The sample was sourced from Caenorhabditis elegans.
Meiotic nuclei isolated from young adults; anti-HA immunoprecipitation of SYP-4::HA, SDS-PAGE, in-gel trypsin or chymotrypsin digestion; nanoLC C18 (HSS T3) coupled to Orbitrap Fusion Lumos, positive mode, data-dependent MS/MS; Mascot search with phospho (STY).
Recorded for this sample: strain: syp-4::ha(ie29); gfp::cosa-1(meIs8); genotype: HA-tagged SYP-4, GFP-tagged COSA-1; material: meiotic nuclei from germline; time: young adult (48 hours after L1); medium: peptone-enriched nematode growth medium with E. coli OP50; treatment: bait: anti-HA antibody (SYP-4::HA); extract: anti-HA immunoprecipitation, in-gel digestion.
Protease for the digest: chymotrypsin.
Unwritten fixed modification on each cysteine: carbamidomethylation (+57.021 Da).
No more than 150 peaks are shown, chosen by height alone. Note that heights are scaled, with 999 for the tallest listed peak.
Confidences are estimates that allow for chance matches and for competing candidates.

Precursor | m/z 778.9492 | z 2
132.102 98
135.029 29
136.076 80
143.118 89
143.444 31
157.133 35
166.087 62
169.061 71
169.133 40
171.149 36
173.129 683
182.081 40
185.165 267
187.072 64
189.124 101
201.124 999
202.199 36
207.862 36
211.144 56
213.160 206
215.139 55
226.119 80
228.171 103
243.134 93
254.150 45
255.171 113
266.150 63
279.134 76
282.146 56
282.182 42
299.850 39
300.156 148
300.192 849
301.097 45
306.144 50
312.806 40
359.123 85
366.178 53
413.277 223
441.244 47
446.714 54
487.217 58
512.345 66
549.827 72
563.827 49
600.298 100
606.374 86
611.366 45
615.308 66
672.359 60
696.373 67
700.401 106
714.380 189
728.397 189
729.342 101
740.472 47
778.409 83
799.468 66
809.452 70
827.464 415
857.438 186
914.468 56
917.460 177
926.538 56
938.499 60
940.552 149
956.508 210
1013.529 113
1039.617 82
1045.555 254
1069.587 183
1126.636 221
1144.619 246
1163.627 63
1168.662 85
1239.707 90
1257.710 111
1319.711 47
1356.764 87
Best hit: SLVIVKKGDGEIEGL
Reliability: almost certain, 99%
Lower-ranked matches: none
Calculated mass: 1555.8821 Da | Intensity explained: 53% | Cleavages seen: 8 of 14 | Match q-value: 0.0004 | Protein's organism: Caenorhabditis elegans | Measured neutral mass: 1555.884 Da | Stretches of unproven order: S1-L2, K7-E11, I12-E13
Fragment ions: 132.10 y1; 169.06 int(GE-H2O); 173.13 a2; 185.17 int(LV-CO); 187.07 int(GE); 189.12 y2; 201.12 b2; 213.16 int(LV); 215.14 int(EI-CO); 228.17 int(VK); 243.13 int(EI); 282.18 b3-H2O; 300.16 y3-H2O; 300.19 b3; 359.12 int(GDGE); 413.28 b4; 512.35 b5; 563.83 b11++; 611.37 b12-H2O++; 917.46 y9; 1045.56 y10; 1144.62 y11; 1239.71 y12-H2O; 1257.71 y12; 1356.76 y13